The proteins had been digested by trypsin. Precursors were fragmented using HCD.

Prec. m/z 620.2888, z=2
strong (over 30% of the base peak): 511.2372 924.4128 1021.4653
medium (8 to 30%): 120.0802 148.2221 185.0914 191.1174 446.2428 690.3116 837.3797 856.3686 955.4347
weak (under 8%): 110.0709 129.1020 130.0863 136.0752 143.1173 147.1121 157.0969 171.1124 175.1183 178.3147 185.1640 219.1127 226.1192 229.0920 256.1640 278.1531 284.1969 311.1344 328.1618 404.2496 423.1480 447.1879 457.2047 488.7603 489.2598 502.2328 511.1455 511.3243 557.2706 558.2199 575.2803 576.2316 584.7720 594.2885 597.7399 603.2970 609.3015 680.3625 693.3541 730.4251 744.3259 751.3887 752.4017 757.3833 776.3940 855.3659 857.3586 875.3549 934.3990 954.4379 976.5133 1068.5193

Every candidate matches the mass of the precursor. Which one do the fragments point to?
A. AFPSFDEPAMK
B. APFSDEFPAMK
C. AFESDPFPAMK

A fits best. Ion matches (b and y): 11 for A, 6 for B and 7 for C.

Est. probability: 99%
Annotation:
- y1, 147.11
- y2, 278.15
- y4, 446.24
- y5, 575.28
- y6, 690.31
- y7, 837.38
- y8, 924.41
- y9, 1021.47
- y9 2+, 511.24
- y10 2+, 584.77
- b2, 219.11
- y1-H2O, 129.10
- y1-NH3, 130.09
- y5-H2O, 557.27
- y9-H2O 2+, 502.23
- a2, 191.12
- int(PS-CO), 157.10
- int(PS), 185.09
- int(PSFD), 447.19
- int(PSFDE), 576.23
- Imm-F, 120.08